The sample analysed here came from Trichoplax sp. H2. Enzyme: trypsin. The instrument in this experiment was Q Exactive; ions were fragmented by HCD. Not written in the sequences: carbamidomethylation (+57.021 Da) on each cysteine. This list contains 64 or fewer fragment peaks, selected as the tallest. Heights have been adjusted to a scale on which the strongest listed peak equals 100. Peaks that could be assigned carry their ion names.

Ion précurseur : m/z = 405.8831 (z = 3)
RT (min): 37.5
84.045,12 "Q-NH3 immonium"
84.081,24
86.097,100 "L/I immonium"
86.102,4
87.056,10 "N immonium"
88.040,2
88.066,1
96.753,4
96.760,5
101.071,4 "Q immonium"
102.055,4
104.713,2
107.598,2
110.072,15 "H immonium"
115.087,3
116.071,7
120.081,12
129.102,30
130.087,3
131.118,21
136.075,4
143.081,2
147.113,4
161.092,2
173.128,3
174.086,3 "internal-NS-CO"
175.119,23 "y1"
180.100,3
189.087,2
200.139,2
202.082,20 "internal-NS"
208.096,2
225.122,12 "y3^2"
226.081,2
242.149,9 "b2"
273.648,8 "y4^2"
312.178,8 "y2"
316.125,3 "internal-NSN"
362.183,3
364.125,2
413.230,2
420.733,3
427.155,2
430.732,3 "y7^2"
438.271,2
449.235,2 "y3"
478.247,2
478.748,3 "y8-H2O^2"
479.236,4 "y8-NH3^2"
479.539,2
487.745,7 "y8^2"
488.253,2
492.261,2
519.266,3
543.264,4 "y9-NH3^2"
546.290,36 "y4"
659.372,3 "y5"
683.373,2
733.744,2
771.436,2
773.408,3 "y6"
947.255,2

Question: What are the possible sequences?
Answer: LQNSNLPHHR
Estimated confidence: firm, 99%